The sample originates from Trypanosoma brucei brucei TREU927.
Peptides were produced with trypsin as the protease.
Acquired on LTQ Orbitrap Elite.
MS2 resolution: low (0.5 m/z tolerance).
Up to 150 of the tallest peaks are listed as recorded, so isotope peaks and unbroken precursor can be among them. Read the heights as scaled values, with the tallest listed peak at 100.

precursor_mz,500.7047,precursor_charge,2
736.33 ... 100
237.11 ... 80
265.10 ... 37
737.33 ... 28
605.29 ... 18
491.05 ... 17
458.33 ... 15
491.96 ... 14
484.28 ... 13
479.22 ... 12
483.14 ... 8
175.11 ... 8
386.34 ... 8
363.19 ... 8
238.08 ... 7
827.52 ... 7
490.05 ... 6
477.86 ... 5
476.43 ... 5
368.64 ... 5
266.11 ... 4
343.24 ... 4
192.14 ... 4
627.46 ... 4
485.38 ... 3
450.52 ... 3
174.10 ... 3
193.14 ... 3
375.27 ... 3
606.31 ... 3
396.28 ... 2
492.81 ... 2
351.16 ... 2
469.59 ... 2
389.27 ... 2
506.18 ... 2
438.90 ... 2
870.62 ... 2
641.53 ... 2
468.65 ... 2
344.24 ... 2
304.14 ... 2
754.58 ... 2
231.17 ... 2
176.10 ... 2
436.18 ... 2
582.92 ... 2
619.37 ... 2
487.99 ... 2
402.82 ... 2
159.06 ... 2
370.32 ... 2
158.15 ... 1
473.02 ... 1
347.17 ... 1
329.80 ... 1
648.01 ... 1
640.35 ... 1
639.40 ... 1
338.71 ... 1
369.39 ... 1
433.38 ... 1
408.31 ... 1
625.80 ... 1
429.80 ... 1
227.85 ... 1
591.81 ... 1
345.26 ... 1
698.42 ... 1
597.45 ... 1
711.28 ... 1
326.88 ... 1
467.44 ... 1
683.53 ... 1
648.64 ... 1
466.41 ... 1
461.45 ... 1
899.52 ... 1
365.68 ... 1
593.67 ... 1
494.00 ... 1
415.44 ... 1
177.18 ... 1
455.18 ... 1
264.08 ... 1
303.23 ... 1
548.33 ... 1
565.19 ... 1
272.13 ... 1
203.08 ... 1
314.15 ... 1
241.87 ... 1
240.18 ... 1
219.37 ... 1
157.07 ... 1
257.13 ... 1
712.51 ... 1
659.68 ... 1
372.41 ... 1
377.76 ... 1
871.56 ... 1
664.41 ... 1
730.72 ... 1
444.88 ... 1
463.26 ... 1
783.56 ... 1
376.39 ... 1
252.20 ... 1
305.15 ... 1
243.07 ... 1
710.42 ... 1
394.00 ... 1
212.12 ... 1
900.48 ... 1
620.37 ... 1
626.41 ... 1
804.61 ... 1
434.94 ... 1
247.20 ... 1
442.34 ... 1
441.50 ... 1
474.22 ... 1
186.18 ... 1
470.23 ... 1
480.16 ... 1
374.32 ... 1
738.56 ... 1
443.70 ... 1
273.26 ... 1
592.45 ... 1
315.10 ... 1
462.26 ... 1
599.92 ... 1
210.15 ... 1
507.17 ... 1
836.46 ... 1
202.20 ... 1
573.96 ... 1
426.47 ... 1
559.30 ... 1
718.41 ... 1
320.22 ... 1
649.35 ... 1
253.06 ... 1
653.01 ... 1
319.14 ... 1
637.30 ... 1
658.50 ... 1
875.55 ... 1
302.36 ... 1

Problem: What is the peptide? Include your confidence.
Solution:
- TYMDDAER, 99%

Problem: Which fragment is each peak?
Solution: 175.11: y1 | 375.27: y3 | 605.29: y5 | 736.33: y6 | 368.64: y6++ | 265.10: b2 | 396.28: b3 | 237.11: a2 | 483.14: a4 | 376.39: y3 M+1 | 606.31: y5 M+1 | 737.33: y6 M+1

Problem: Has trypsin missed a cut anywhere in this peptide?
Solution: None.